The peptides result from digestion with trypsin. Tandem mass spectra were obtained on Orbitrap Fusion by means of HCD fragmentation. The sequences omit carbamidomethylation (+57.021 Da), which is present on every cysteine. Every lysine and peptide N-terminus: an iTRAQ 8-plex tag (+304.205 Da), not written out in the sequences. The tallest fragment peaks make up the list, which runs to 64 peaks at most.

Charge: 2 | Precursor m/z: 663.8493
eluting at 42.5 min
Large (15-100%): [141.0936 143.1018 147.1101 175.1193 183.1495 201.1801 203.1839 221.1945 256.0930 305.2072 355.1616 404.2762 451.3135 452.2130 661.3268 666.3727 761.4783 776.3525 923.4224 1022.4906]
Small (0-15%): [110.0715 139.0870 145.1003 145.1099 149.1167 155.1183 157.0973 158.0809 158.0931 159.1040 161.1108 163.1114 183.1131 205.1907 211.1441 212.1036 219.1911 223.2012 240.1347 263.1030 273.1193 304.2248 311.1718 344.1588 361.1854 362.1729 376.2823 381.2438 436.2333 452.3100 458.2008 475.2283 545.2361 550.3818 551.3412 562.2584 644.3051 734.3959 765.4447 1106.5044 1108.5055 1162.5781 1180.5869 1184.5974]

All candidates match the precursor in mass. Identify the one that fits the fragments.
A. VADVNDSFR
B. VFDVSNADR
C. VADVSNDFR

B = VFDVSNADR. Per candidate, the matched b and y ions number 3 for A, 10 for B and 3 for C.

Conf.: 99%
Fragment matches: 158.09 -> y1-NH3; 175.12 -> y1; 273.12 -> y2-NH3; 344.16 -> y3-NH3; 361.19 -> y3; 362.17 -> FDV internal; 376.28 -> a1; 404.28 -> b1; 458.20 -> y4-NH3; 475.23 -> y4; 545.24 -> y5-NH3; 562.26 -> y5; 644.31 -> y6-NH3; 661.33 -> y6; 666.37 -> b3; 765.44 -> b4; 776.35 -> y7; 923.42 -> y8